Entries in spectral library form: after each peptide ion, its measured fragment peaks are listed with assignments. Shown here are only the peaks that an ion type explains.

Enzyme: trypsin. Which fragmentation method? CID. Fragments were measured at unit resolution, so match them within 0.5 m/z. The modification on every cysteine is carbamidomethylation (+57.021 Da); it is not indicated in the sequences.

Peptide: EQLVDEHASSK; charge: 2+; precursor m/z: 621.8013
985.5 <6%> "y9+"
873.5 <2%> "y8+ 13C"
872.4 <6%> "y8+"
773.4 <11%> "y7+"
658.3 <3%> "y6+"
612.8 <100%> "prec-H2O++"
585.3 <3%> "b5+"
567.4 <2%> "b5-H2O+"
529.3 <2%> "y5+"
452.2 <2%> "b4-H2O+"
Certainty: secure, 99%

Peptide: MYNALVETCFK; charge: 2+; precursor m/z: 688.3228
1081.5 <32%> "y9+"
967.5 <28%> "y8+"
896.4 <38%> "y7+"
784.3 <41%> "y6+ 13C"
783.3 <100%> "y6+"
679.5 <85%> "prec-H2O++"
664.3 <25%> "a6+"
593.2 <32%> "b5+"
555.2 <39%> "y4+"
409.2 <15%> "b3+"
Certainty: secure, 99%